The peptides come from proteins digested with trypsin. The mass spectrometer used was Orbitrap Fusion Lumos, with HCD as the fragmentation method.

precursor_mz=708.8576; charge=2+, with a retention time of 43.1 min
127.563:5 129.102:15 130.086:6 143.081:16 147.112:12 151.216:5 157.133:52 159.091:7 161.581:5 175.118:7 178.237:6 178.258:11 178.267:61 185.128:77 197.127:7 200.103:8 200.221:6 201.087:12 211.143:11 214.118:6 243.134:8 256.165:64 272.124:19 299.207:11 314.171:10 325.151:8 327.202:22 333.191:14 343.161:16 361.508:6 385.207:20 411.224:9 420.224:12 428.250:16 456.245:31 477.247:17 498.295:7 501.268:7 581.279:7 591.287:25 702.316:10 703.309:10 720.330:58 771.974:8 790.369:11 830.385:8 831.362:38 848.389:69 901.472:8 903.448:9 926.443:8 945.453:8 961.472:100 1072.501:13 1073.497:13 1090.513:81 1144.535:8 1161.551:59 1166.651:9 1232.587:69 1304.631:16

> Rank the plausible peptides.
LAAAELQENGSWK
How sure: 0.99
Other candidates: none

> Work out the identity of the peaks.
129.10: y1-H2O; 130.09: y1-NH3; 143.08: internal-AA; 147.11: y1; 157.13: a2; 159.09: immonium W; 185.13: b2; 201.09: internal-AE; 214.12: internal-AAA; 243.13: internal-EL; 256.17: b3; 272.12: internal-AAE; 299.21: a4; 314.17: internal-AEL; 327.20: b4; 333.19: y2; 343.16: internal-AAAE; 385.21: internal-AAEL; 420.22: y3; 428.25: a5; 456.25: b5; 477.25: y4; 581.28: y10 2+; 591.29: y5; 702.32: y6-H2O; 703.31: y6-NH3; 720.33: y6; 830.39: y7-H2O; 831.36: y7-NH3; 848.39: y7; 961.47: y8; 1072.50: y9-H2O; 1073.50: y9-NH3; 1090.51: y9; 1144.54: y10-NH3; 1161.55: y10; 1232.59: y11

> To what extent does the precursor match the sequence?
Calculation gives m/z 708.8595, hence an error of -2.7 ppm.

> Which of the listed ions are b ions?
b2, b3, b4 and b5.

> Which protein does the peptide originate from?
Glucose 1,6-bisphosphate synthase (PGM2L1, A0A2I3N9Q7, Papio anubis), residues 338 to 350.